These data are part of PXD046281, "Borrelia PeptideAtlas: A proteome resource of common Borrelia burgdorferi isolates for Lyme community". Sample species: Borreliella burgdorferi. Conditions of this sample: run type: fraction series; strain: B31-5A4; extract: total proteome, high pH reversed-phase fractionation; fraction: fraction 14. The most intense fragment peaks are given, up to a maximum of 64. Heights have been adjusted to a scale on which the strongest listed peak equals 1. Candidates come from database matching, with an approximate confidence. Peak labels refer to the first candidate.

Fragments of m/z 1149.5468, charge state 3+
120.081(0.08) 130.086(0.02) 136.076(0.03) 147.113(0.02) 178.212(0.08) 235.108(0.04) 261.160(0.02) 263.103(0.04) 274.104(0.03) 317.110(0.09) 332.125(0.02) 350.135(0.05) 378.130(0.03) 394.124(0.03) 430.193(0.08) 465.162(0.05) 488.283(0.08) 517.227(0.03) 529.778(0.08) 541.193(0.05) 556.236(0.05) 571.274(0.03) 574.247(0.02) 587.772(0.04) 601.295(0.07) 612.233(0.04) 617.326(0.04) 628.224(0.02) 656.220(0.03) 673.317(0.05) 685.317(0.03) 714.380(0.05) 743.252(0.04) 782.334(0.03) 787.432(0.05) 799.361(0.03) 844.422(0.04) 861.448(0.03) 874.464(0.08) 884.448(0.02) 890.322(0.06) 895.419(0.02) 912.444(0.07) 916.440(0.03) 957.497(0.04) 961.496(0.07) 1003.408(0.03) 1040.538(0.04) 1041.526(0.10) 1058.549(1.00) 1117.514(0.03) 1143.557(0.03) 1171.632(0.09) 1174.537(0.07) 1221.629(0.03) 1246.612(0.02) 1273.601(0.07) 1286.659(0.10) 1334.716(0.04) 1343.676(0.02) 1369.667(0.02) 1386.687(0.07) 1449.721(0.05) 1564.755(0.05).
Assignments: nothing assigned
Rank 1: no peptide assigned
Precursor neutral mass: 3445.619 Da